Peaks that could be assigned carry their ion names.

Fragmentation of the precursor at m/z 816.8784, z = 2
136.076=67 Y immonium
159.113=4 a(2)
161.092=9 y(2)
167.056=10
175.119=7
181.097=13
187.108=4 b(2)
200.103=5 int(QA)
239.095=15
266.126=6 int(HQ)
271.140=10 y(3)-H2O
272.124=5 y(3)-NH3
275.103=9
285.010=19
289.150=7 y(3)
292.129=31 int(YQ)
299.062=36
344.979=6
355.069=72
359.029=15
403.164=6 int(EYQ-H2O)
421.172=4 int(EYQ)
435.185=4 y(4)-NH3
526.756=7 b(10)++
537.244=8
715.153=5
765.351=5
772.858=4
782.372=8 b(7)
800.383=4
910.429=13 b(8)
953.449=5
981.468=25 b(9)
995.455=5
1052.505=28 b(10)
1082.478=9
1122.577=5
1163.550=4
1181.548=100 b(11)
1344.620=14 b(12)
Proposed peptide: VSTEEVHQAAEYQAA [very high, 99%]
Error: -0.3 ppm
Share of listed intensity explained: 58%
Backbone bonds with an ion: 8 of 14
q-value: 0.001
Source protein: Putative 4-hydroxy-4-methyl-2-oxoglutarate aldolase (HWQ14_06315, A0A7H8UD24)
Residues: 16-30
Peptide ends: one end was not made by the enzyme

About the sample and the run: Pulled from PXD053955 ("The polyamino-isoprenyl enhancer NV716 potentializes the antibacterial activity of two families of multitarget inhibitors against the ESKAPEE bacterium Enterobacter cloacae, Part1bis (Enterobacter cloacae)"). The sample originates from Enterobacter cloacae. The sample: strain: ATCC 23355; material: cell lysate; extract: streptavidin enrichment of click-labelled proteins. Digestion protease: trypsin. The mass spectrometer used for acquisition was Q Exactive Plus. Where isotope peaks gave a fragment's charge, it was converted to its singly charged m/z.